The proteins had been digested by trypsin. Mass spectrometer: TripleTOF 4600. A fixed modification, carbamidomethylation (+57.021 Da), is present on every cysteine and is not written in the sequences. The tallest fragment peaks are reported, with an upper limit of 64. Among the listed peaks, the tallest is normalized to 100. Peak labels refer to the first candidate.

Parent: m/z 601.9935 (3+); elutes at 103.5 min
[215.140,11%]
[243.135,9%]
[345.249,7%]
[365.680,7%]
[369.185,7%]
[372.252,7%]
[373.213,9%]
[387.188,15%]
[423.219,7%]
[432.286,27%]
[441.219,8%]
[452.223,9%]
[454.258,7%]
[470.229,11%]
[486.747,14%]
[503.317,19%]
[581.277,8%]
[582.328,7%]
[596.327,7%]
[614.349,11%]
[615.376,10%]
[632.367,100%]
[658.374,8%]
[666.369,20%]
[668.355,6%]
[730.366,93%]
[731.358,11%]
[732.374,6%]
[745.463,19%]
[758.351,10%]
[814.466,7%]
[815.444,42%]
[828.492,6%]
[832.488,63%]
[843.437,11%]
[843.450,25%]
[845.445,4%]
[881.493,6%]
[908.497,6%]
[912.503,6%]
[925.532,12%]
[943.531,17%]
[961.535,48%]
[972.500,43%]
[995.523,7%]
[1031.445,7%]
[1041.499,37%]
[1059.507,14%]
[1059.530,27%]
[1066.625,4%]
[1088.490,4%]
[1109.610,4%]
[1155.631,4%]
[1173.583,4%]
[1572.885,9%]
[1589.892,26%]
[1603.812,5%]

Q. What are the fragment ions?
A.
345.25  y3 +VVK
432.29  y4 +S
503.32  y5 +A
632.37  y6 +E
832.49  y8 +SI
961.54  y9 +E
215.14  b2 +TI
730.37  b6
365.68  b6++
843.44  b7 +I
972.50  b8 +E
486.75  b8++
1059.51  b9 +S
614.35  y6-H2O
814.47  y8-H2O
815.44  y8-NH3
995.52  b9-CH4SO
1041.50  b9-H2O
243.14  internal IE
387.19  internal EASV

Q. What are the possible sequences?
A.
1. TIRPM(+15.99)DIESIEASVVK (0.99)